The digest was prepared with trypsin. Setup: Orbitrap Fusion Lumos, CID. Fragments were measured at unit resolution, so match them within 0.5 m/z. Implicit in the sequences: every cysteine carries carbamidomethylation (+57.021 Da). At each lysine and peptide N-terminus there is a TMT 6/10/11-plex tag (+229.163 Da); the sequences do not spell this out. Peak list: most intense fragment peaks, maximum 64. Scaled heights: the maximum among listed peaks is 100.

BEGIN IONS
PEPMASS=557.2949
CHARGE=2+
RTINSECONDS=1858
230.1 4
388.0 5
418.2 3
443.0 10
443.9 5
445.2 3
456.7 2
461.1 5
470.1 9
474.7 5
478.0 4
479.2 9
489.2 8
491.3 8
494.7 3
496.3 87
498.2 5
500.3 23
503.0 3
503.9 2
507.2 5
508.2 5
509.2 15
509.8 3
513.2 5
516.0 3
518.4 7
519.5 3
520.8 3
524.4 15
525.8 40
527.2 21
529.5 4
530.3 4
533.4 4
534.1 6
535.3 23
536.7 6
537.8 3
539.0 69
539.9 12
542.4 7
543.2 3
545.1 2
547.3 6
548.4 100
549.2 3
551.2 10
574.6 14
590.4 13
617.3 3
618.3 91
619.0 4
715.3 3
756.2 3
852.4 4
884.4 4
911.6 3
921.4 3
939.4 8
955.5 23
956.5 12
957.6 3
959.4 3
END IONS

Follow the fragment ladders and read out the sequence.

From precursor m/z 557.2949 and charge 2+, the neutral mass comes to 1112.575 Da.

b ladder, read from the N-terminal end, beginning with a proton (1.007):
b 489.2: +488.2 = a gap (could be C(+57.02) + V, or M + Q, after taking off the terminal +229.16, in either order)
b 618.3: +129.1 = E
b 715.3: +97.0 = P
b 852.4: +137.1 = H
b 939.4: +87.0 = S
MH+ less water exceeds the last b ion by 156.2, corresponding to R

These steps get as far as <488.2>EPHSR, leaving the gaps open.

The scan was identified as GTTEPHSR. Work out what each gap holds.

- (tmt)-GTT: calculated 488.280, observed 488.2
Peptide mass: 1112.578 Da (calculated).

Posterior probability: 99%
Ions assigned: 548.4 prec-H2O^2+; 618.3 b4; 496.3 y4; 590.4 a4; 479.2 y4-NH3; 939.4 b7; 489.2 b3; 852.4 b6; 715.3 b5; 921.4 b7-H2O